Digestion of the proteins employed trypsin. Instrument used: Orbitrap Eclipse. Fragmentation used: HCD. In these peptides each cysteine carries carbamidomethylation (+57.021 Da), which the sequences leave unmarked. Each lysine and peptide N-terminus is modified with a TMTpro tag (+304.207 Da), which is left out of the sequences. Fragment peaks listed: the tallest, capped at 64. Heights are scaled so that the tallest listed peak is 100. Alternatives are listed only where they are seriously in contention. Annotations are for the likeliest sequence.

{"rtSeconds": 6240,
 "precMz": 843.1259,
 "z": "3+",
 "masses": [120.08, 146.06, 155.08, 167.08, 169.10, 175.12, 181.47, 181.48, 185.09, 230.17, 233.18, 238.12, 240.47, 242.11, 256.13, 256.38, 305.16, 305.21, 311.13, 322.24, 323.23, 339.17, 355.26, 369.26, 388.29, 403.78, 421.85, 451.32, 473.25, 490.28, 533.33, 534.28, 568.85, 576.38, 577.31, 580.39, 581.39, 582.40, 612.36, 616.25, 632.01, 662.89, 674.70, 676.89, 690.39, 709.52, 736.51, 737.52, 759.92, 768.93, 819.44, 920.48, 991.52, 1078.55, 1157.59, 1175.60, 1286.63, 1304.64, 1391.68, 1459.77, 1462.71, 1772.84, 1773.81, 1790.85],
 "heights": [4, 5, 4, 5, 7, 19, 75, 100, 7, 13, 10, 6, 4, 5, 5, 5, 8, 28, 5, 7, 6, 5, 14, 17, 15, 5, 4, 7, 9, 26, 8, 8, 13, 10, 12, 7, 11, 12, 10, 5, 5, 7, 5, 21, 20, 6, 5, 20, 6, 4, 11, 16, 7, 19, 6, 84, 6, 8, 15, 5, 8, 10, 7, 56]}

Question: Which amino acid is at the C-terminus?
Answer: Arginine, written R.

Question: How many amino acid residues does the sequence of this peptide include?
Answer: It contains 19 residues.

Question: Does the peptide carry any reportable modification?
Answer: No, nothing to report.

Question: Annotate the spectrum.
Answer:
y1 175.12
y4 490.28
y5 577.31
y6 690.39
y7 819.44
y8 920.48
y9 991.52
y10 1078.55
y11 1175.60
y12 1304.64
y13 1391.68
y14 1462.71
y18 1790.85
b1 737.52
b1²⁺ 369.26
b5²⁺ 533.33
b6²⁺ 568.85
b7²⁺ 612.36
b8²⁺ 676.89
b10²⁺ 768.93
y2-NH3 305.16
y4-NH3 473.25
y11-H2O 1157.59
y12-H2O 1286.63
y18-H2O 1772.84
b10-H2O²⁺ 759.92
a1 709.52
int(PG) 155.08
int(PS-H2O) 167.08
int(PA) 169.10
int(PS) 185.09
int(PSA-H2O) 238.12
int(PGS) 242.11
int(PSA) 256.13
imm(F) 120.08
intact tag 305.21

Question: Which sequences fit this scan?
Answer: KPGSSASEPSATELSPAFR (99%)

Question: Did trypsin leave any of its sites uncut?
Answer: No missed cleavages.

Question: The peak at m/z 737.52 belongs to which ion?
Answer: The identity of the m/z 737.52 peak is b1: the first residue (K), charge 1+.